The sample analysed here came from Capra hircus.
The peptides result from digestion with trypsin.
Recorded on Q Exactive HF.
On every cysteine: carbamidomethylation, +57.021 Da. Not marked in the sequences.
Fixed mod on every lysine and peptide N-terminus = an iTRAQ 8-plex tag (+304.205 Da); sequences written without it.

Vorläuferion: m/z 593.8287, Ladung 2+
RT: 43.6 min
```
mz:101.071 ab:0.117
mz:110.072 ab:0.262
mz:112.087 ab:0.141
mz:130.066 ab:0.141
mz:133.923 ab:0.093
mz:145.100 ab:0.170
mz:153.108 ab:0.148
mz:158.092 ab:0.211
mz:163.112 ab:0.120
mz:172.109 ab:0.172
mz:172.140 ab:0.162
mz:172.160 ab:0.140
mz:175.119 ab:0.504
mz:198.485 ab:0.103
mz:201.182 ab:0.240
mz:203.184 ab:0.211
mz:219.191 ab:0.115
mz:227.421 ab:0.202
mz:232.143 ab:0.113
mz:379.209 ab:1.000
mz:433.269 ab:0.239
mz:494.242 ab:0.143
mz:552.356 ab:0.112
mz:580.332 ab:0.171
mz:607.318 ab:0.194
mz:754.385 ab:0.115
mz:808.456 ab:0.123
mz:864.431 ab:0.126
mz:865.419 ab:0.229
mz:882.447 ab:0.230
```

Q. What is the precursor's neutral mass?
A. Taking the proton mass 1.00728 off the m/z and then multiplying by 2 gives 1185.643 Da.

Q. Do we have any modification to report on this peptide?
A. No, none to report.

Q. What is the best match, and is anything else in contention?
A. QFLDFGR, probability 99%

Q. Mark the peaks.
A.
101.071  immonium Q
112.087  immonium R-17
158.092  y1-17
175.119  y1
232.143  y2
379.209  y3
433.269  b1
494.242  y4
580.332  b2
607.318  y5
754.385  y6
808.456  b4

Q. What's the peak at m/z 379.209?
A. The identity of the m/z 379.209 peak is y3: the last 3 residues (FGR), charge 1+.